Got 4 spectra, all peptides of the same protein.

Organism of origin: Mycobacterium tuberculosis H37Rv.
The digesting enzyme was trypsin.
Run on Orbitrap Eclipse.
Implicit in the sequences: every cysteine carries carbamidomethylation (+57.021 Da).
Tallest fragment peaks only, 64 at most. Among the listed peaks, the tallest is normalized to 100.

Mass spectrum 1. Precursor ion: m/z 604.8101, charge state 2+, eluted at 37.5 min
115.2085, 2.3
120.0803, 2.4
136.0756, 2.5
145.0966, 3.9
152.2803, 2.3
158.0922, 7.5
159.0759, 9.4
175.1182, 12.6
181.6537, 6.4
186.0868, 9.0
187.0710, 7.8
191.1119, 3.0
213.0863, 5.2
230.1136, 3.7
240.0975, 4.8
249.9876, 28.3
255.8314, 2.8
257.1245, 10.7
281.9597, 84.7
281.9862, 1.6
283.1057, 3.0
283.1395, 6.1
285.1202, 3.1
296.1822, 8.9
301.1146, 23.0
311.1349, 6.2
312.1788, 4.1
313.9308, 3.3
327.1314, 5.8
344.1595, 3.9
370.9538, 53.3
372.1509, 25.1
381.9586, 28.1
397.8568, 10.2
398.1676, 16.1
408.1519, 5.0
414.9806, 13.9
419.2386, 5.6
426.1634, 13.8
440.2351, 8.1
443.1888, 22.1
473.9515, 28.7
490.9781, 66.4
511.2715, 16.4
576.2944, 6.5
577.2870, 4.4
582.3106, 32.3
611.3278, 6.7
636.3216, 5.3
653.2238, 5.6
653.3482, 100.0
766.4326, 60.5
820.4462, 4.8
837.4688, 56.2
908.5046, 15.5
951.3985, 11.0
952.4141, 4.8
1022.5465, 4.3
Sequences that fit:
1. DANAAIAAAQHR [0.99]
Peak annotations: 158.0922 y1-NH3 | 159.0759 a2 | 175.1182 y1 | 186.0868 internal AN | 187.0710 b2 | 257.1245 internal ANA | 283.1057 b3-H2O | 301.1146 b3 | 312.1788 y2 | 344.1595 a4 | 372.1509 b4 | 419.2386 y8++ | 426.1634 b5-NH3 | 440.2351 y3 | 443.1888 b5 | 511.2715 y4 | 582.3106 y5 | 636.3216 y6-NH3 | 653.3482 y6 | 766.4326 y7 | 820.4462 y8-NH3 | 837.4688 y8 | 908.5046 y9 | 1022.5465 y10

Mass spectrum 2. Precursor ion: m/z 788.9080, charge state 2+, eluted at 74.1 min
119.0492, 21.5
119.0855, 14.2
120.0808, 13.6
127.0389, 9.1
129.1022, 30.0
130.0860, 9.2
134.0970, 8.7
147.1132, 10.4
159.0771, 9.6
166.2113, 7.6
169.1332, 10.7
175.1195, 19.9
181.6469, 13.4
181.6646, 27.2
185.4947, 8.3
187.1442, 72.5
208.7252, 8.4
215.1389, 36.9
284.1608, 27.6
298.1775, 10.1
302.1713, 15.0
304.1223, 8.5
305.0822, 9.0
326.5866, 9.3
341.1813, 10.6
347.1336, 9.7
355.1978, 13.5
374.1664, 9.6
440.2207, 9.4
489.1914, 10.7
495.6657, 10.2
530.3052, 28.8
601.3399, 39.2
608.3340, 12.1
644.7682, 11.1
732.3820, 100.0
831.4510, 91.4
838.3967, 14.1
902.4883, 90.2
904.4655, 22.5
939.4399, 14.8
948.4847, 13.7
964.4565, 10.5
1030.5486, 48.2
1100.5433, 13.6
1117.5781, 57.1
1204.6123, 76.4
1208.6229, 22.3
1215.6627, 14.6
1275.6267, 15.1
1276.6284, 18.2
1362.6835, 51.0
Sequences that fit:
1. TLSASSQAVMANLQR [0.99]
Peak annotations: 159.0771 internal SA | 175.1195 y1 | 187.1442 a2 | 215.1389 b2 | 284.1608 b3-H2O | 302.1713 b3 | 355.1978 b4-H2O | 374.1664 internal ASSQ | 530.3052 y4 | 601.3399 y5 | 732.3820 y6 | 831.4510 y7 | 902.4883 y8 | 1030.5486 y9 | 1100.5433 y10-NH3 | 1117.5781 y10 | 1204.6123 y11 | 1362.6835 y13

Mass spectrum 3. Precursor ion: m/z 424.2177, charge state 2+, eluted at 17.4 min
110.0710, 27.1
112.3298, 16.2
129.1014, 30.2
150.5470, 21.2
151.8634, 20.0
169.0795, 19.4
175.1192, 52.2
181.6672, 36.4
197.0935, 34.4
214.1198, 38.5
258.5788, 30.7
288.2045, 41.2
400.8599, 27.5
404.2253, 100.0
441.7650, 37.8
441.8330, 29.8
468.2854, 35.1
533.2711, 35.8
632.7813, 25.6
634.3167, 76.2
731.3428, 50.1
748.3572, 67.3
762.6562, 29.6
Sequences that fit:
1. VNTESAAR [0.99]
Peak annotations: 175.1192 y1 | 197.0935 b2-NH3 | 214.1198 b2 | 404.2253 y4 | 533.2711 y5 | 634.3167 y6 | 731.3428 y7-NH3 | 748.3572 y7

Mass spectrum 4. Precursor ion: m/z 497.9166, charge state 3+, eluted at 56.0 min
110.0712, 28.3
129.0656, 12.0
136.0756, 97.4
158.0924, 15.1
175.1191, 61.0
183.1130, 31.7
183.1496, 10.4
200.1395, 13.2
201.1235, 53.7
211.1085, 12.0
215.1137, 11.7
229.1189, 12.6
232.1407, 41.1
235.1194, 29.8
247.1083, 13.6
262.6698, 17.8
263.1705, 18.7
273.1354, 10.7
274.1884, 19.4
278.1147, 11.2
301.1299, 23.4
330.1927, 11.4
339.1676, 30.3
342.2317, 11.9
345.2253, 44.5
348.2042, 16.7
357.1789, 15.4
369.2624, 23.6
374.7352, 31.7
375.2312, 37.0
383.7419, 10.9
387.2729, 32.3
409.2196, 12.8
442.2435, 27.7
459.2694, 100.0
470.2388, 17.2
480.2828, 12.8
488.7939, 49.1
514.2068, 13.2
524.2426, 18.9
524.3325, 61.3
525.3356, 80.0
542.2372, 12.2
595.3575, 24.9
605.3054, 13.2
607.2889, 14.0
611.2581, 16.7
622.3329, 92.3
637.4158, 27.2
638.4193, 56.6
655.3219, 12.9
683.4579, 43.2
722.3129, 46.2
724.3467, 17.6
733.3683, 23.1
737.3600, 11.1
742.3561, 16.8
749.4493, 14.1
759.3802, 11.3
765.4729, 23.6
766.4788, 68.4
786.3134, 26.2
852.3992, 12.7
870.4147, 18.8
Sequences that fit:
1. LPHYSGSQYNLGR [0.99]
Peak annotations: 110.0712 imm. H | 136.0756 imm. Y | 158.0924 y1-NH3 | 175.1191 y1 | 183.1496 a2 | 215.1137 y2-NH3 | 232.1407 y2 | 330.1927 b3-H2O | 345.2253 y3 | 348.2042 b3 | 442.2435 y4-NH3 | 459.2694 y4 | 542.2372 internal PHYSG | 605.3054 y5-NH3 | 622.3329 y5 | 655.3219 b6 | 724.3467 b7-H2O | 733.3683 y6-NH3 | 742.3561 b7 | 852.3992 b8-H2O | 870.4147 b8
Apparently also in the isolation window: EVQIHLVR (2+), giving 229.1189 b2 | 274.1884 y2 | 357.1789 b3 | 387.2729 y3 | 524.3325 y4 | 637.4158 y5 | 765.4729 y6

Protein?
Peptidoglycan endopeptidase RipA (ripA, O53168).

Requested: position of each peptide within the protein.
DANAAIAAAQHR (104-115), TLSASSQAVMANLQR (150-164), VNTESAAR (170-177), LPHYSGSQYNLGR (398-410).

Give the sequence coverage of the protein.
10% coverage, from 48 of 472 residues.